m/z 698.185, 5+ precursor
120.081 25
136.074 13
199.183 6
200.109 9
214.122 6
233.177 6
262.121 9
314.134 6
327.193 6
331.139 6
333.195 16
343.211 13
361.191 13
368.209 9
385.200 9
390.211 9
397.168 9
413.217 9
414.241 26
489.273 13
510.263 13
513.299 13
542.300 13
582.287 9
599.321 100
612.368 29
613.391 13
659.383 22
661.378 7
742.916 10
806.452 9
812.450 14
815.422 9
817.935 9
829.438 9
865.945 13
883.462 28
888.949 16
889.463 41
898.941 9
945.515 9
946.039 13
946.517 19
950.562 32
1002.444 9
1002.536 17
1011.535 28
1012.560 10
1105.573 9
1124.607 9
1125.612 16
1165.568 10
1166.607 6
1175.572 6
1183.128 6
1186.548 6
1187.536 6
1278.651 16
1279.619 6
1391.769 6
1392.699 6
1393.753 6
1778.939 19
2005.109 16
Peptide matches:
1) AALEKVPQIKPEEVDEILFGGVLQANVGQAPAR: 0.90
PTMs: none | Molecular formula: C156H256N42O48 | Calculated monoisotopic mass: 3485.8882 Da | Explained intensity: 41% | Backbone bonds with an ion: 14 of 32 | Neutral mass: 3485.889 Da | Order taken from the database: A1-E4, P7-I9, K10-I17, F19-V22, N26-V27, P31-R33
Matched peaks:
| m/z | ion |
|---|---|
| 599.321 | y6+ |
| 950.562 | b9+ |
| 612.368 | b6+ |
| 883.462 | y9+ |
| 1011.535 | y10+ |
| 414.241 | y4+ |
| 120.081 | imm(F) |
| 812.450 | y8+ |
| 343.211 | y3+ |
| 513.299 | b5+ |
| 542.300 | y5+ |
| 742.916 | y15++ |
| 385.200 | b4+ |
| 582.287 | y6-NH3+ |
| 945.515 | b17++ |
| 1124.607 | y11+ |

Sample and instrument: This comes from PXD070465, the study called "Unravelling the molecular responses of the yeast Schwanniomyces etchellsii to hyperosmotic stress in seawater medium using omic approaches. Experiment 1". Sample details: organism: Schwanniomyces etchellsii; strain: CECT 11406; material: yeast cells. The sample was digested using trypsin. Instrument used: TripleTOF 6600+.